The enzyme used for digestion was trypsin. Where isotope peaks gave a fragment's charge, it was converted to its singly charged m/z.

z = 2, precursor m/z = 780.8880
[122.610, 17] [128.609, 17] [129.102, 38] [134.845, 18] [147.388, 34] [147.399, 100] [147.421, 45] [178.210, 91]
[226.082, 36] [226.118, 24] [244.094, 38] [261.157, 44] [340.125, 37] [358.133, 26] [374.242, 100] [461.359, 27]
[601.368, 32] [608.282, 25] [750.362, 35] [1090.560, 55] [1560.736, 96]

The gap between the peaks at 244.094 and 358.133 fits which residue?
Gap: 114.039 | Match: asparagine (N) | Residue mass: 114.043

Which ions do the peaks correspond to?
261.157  y(2)+
374.242  y(3)+
601.368  y(5)+
1090.560  y(9)+
244.094  b(2)+
358.133  b(3)+
129.102  y(1)-H2O+
226.082  b(2)-H2O+
340.125  b(3)-H2O+

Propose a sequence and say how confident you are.
ENNLNM(ox)LDNILNK (almost certain)

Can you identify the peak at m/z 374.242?
The signal at m/z 374.242 is annotated y(3)+: the last 3 residues (LNK), charge 1+.